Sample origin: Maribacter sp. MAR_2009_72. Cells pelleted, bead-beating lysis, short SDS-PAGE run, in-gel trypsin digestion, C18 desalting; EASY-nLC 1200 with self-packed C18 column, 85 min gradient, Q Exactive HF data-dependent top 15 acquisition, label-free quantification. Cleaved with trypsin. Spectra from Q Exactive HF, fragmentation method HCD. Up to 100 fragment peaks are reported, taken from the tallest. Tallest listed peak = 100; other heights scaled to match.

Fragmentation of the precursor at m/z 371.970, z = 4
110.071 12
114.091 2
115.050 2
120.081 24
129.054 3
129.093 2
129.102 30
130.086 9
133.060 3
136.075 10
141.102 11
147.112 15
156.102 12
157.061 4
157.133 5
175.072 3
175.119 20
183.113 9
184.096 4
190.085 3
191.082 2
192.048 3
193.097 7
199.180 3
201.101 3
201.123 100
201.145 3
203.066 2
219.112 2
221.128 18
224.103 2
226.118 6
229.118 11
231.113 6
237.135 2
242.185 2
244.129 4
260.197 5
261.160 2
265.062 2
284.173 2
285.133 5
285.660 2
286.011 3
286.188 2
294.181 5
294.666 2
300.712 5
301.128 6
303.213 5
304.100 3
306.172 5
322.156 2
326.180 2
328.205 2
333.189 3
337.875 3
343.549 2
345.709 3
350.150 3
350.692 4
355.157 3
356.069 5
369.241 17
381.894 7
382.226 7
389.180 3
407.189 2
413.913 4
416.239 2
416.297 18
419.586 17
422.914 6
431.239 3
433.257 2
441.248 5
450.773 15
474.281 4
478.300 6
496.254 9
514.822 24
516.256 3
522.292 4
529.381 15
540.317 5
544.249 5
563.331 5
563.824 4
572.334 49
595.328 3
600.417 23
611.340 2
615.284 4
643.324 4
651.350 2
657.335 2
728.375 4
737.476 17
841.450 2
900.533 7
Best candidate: DIIDKYHAIIKR
Confidence: 99%
Modifications: none | Molecular formula: C68H113N19O18 | Calculated mass: 1483.8511 Da | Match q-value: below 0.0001 | Observed mass: 1483.851 Da | Residues the ladder does not order: D1-I2
Annotated peaks: a2 201.123 | y9^2 572.334 | y8^2 514.822 | y5 600.417 | y1 175.119 | y3 416.297 | y6^2 369.241 | y6 737.476 | y10^3 419.586 | y7^2 450.773 | y4 529.381 | immonium H 110.071 | b2 229.118 | immonium Y 136.075 | y9^3 iso1 382.226 | y9^3 381.894 | y7 900.533 | YH internal 301.128 | y2 303.213 | DKYH internal 544.249 | y5^2 300.712 | y9-H2O^2 563.331 | y9-NH3^2 563.824 | DK internal 244.129 | y8^3 343.549 | IK internal 242.185 | y2-NH3 286.188 | DKY internal 407.189